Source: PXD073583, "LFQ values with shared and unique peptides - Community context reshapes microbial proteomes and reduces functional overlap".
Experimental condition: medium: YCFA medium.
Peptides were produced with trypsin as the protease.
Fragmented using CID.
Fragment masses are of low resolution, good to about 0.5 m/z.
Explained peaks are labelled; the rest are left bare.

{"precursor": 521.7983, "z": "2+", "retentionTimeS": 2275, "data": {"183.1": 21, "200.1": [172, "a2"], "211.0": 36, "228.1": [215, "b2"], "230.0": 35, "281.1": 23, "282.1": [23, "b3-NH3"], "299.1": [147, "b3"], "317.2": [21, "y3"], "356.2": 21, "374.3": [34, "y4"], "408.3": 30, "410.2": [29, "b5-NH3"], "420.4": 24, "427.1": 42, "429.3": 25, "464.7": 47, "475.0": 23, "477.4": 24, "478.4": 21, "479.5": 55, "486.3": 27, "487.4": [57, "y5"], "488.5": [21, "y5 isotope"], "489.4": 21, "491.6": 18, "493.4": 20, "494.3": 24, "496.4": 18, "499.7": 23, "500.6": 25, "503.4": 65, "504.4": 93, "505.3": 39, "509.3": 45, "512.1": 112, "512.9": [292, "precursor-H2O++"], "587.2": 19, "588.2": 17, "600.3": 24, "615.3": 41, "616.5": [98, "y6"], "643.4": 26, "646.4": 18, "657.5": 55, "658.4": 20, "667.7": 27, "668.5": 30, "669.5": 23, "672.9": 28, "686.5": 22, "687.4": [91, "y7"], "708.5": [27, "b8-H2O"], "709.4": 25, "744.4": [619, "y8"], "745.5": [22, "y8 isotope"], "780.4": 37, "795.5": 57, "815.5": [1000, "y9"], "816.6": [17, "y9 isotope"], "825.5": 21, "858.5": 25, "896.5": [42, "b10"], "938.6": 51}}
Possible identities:
1. NLAGAEIGGIK: 0.99
Mods: none; Molecular formula: C45H79N13O15; Mass error: +0.2 ppm; Cleavages seen: 8 of 10; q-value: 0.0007